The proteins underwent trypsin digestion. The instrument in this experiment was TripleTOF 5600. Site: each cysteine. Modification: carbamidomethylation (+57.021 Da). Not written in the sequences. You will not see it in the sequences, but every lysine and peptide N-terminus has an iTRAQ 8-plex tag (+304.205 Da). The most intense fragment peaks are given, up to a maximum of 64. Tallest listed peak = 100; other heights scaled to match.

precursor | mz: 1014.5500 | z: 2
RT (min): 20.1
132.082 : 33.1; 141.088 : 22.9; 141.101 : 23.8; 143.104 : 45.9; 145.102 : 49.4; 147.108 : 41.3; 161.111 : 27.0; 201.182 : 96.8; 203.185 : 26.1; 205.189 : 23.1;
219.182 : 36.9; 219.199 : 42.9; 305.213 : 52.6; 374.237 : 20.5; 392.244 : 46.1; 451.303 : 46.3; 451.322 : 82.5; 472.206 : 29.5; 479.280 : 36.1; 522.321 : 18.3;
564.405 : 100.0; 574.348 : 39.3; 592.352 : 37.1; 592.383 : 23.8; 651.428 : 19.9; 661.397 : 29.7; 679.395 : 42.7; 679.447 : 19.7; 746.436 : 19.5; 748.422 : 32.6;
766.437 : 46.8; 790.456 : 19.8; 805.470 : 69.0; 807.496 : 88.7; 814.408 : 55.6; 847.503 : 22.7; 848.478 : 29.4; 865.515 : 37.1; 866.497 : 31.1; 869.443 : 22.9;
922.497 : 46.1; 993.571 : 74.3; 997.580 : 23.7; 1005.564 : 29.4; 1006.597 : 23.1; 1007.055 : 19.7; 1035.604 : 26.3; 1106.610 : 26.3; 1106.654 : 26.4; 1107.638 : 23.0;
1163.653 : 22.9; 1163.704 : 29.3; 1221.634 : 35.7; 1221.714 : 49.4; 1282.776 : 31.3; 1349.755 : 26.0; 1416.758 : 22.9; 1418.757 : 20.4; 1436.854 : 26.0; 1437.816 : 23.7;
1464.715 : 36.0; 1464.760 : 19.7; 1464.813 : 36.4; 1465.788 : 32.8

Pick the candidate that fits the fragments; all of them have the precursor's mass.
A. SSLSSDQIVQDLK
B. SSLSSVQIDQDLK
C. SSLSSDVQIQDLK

(B)

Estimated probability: 99%
Ion assignments: 305.213 = tag ion; 392.244 = b1; 451.322 = y1; 472.206 = internal-IDQD; 479.280 = b2; 564.405 = y2; 574.348 = b3-H2O; 592.352 = b3; 661.397 = b4-H2O; 679.395 = b4; 748.422 = b5-H2O; 766.437 = b5; 790.456 = y4-NH3; 807.496 = y4; 847.503 = b6-H2O; 865.515 = b6; 922.497 = y5; 993.571 = b7; 1005.564 = precursor-H2O++; 1035.604 = y6; 1106.654 = b8; 1163.653 = y7; 1349.755 = y9; 1418.757 = y10-H2O; 1464.760 = b11